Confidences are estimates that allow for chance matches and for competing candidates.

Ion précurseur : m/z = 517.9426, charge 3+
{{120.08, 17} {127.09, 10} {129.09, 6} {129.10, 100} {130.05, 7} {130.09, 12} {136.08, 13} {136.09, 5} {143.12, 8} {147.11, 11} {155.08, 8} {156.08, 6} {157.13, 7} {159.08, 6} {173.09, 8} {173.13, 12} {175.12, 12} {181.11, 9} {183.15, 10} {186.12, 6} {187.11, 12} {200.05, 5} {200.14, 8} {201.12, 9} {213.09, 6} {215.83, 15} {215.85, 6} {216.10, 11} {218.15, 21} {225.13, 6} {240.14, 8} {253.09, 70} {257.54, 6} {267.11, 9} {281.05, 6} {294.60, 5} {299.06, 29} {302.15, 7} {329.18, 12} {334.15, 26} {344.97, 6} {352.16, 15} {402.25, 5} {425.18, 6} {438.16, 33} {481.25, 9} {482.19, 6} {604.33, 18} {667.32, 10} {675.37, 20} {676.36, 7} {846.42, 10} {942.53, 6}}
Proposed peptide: GKSAHEGPIAGSLEAK (0.99)
Modifications: none
Intensity explained: 35%
Bond coverage: 8 of 15
Observed mass: 1550.806 Da
Peak annotations:
y1-H2O: 129.10
y2: 218.15
y7: 675.37
y6: 604.33
y1-NH3: 130.09
y3-H2O: 329.18
y1: 147.11
b7: 667.32
b5: 481.25
y2-NH3: 201.12
y2-H2O: 200.14
y10: 942.53
b2: 186.12

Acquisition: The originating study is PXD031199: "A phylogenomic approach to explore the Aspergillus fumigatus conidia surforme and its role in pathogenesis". The sample: material: conidial surface peptides (trypsin shaving); medium: potato dextrose agar. Proteins were digested with trypsin. What were the spectra measured on? Q Exactive HF.